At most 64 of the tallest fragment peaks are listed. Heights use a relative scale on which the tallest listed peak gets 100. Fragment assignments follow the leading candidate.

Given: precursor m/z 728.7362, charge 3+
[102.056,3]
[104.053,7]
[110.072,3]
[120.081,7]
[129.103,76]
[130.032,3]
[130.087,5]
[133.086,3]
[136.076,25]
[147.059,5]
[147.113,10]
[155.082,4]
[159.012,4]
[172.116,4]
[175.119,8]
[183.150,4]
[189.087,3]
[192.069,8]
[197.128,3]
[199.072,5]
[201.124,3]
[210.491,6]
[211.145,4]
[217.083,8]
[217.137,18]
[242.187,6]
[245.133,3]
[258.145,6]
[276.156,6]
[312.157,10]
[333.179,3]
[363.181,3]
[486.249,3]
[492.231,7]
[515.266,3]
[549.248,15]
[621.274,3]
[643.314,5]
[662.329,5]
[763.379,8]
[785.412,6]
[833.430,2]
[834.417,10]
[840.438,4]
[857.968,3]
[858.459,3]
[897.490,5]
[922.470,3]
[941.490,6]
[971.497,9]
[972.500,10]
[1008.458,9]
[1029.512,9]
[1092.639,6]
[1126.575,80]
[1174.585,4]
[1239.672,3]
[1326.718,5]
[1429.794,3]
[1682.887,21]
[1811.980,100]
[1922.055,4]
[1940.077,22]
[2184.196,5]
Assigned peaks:
mz,ion
147.11,y1+ +K
276.16,y2+ +E
492.23,y4+ +SE
621.27,y5+ +E
833.43,y7+ +LV
1429.79,y12+
857.97,y15++ +LGD
1811.98,y16+ +P
1940.08,y17+ +K
245.13,b2+ +ML
129.10,y1-H2O+
130.09,y1-NH3+
258.15,y2-H2O+
897.49,y16-H2O++
1922.06,y17-H2O+
217.14,a2+
2184.20,p+
102.06,imm E
104.05,imm M
Top hit: MLKPLGDRVVIELVESEEK
Confidence in the match: 99%
Molecular formula: C96H166N24O31S | Mass error: -0.2 ppm | Bond coverage: 9 of 18 | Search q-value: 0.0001 | Species: Bacillus subtilis | Measured neutral mass: 2183.187 Da | Residues whose order the peaks leave open: M1-L2, L5-D7, R8-E12, L13-V14, S16-E17

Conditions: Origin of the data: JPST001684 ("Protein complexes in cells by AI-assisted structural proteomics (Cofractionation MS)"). Species: Bacillus subtilis subsp. subtilis str. 168. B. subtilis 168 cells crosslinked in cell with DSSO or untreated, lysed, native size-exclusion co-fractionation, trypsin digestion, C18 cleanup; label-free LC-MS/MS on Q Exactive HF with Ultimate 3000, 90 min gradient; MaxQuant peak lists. Experimental condition: strain: 168. Proteolysis: trypsin.